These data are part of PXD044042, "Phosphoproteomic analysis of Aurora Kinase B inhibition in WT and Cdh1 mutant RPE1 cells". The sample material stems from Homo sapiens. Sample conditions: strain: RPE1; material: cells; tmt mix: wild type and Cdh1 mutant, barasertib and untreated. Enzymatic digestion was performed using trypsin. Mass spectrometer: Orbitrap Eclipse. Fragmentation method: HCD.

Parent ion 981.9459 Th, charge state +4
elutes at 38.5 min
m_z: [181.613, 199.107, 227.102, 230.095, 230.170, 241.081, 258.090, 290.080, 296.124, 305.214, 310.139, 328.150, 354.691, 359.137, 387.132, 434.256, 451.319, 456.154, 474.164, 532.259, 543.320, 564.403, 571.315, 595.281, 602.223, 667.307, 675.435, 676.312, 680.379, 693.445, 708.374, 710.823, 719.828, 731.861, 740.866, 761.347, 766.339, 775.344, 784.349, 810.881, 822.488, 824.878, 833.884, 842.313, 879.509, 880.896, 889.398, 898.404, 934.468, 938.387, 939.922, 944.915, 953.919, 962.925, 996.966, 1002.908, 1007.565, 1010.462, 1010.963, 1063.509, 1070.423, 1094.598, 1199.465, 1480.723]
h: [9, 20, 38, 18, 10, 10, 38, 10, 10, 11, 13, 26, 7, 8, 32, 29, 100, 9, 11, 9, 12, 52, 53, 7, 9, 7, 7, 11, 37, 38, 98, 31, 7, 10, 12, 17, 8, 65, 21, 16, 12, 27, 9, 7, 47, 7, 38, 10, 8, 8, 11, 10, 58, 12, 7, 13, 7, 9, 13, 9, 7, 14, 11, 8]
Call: [TMTpro]-EHHPEEGS[Phospho]SGSEVEEIPETPC[Carbamidomethyl]ESQGEELK[TMTpro]
Match probability: 80%
Competing matches: [TMTpro]-EHHPEEGSS[Phospho]GSEVEEIPETPC[Carbamidomethyl]ESQGEELK[TMTpro] (prob. 10%); [TMTpro]-EHHPEEGSSGS[Phospho]EVEEIPETPC[Carbamidomethyl]ESQGEELK[TMTpro] (prob. 10%)
These differ only in where the modification sits.
Source protein: TP53-binding protein 1 (TP53BP1, Q12888)
Neutral mass: 3923.754 Da
Matched peaks (first sequence): int(TP) (199.107); int(PE) (227.102); int(PC[Carbamidomethyl]-CO) (230.095); int(PC[Carbamidomethyl]) (258.090); int(C[Carbamidomethyl]E) (290.080); cleaved tag (305.214); int(PET-H2O) (310.139); int(PET) (328.150); b3 2+ (354.691); int(TPC[Carbamidomethyl]) (359.137); int(PC[Carbamidomethyl]E) (387.132); b1 (434.256); y1 (451.319); int(PC[Carbamidomethyl]ES) (474.164); b6 2+ (532.259); a2 (543.320); y2 (564.403); b2 (571.315); b8-H3PO4 2+ (595.281); int(PC[Carbamidomethyl]ESQ) (602.223); b10-H3PO4 2+ (667.307); y3-H2O (675.435); a3 (680.379); y3 (693.445); b3 (708.374); b11-H3PO4 2+ (710.823); y10-H2O 2+ (731.861); y10 2+ (740.866); b12-H3PO4 2+ (775.344); y4 (822.488); b13-H3PO4 2+ (824.878); y5 (879.509); b14-H3PO4 2+ (889.398); b5 (934.468); b14 2+ (938.387); b15-H3PO4 2+ (953.919); b15 2+ (1002.908); y6 (1007.565); b16-H3PO4 2+ (1010.462); b16-H3PO4 2+ M+1 (1010.963); b6 (1063.509); y7 (1094.598); y10 (1480.723)